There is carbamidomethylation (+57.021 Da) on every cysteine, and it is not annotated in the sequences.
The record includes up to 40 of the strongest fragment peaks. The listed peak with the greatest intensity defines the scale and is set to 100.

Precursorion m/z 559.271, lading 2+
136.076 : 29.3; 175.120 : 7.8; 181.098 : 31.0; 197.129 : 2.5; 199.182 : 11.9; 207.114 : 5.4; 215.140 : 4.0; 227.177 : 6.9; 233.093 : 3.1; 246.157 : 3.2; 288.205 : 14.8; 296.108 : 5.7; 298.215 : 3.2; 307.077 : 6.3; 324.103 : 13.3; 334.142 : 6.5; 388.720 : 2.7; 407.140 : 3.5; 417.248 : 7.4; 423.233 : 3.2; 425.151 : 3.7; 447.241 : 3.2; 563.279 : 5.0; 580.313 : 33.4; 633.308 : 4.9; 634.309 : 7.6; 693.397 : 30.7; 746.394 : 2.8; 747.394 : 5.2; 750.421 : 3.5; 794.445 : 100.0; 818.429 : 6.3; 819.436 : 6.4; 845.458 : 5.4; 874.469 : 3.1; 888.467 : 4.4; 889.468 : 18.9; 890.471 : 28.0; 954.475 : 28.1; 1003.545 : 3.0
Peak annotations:
  175.12 y1
  288.21 y2
  417.25 y3
  580.31 y4
  693.40 y5
  794.45 y6
  954.48 y7
  324.10 b2
  425.15 b3
  388.72 y6-H2O++
  407.14 b3-H2O
  296.11 a2
  197.13 internal-TL-H2O
  215.14 internal-TL
  136.08 Imm-Y
Candidate sequences:
1) YCTLYELR [firm, 99%]
Mods: only the fixed ones
Molecular formula: C50H76N12O15S
Share of listed intensity explained: 60%
Bonds covered: 7 of 7
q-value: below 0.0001
Taxon: Caenorhabditis elegans
Neutral mass: 1116.527 Da

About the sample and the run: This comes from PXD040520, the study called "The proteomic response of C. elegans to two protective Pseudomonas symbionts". Organism(s): Caenorhabditis elegans. About 1,500 worms per replicate were lysed with SDS/guanidinium buffer, sonicated with glass beads, reduced, alkylated and digested by SP3. Label-free DDA HCD nanoLC-MS/MS used a 2 h gradient on a 50 cm C18 column with an Orbitrap Fusion Lumos. Proteins were proteolysed with trypsin. Instrument = Orbitrap Fusion Lumos; fragmentation = HCD.